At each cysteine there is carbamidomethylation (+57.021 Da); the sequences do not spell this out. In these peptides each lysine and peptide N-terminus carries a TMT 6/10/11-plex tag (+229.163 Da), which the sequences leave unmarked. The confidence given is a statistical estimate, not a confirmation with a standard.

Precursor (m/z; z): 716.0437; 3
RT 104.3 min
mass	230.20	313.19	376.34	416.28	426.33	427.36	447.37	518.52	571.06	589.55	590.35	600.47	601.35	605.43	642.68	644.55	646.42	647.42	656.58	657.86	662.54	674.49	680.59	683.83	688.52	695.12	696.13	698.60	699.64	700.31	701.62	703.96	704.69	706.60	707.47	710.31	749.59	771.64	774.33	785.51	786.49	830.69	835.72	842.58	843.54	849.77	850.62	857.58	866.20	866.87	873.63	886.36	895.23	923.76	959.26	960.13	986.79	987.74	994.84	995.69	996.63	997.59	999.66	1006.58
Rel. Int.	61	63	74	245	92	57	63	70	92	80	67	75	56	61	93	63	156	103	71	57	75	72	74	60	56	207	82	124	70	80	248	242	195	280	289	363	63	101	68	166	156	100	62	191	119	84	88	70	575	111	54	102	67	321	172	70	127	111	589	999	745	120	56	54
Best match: ADALQAGASQFETSAAK plus a sodium ion in place of a proton (+21.982 Da), site not determined
P(correct): 90%
Not ruled out: none
Fragment ions:
ion	m/z
y1	376.34
y2	447.37
y3	518.52
y4	605.43
y5	706.60
y11^2+	674.49
y14^2+	830.69
y15^2+	866.20
y16^2+	923.76
b2	416.28
b4	600.47
b13^2+	771.64
b15^2+	850.62
b16^2+	886.36
y5-18	688.52

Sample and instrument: Species sampled: Homo sapiens. The digestion used trypsin. Instrument = Orbitrap Fusion Lumos; fragmentation = CID. Low-resolution MS/MS; allow 0.5 m/z on fragment masses.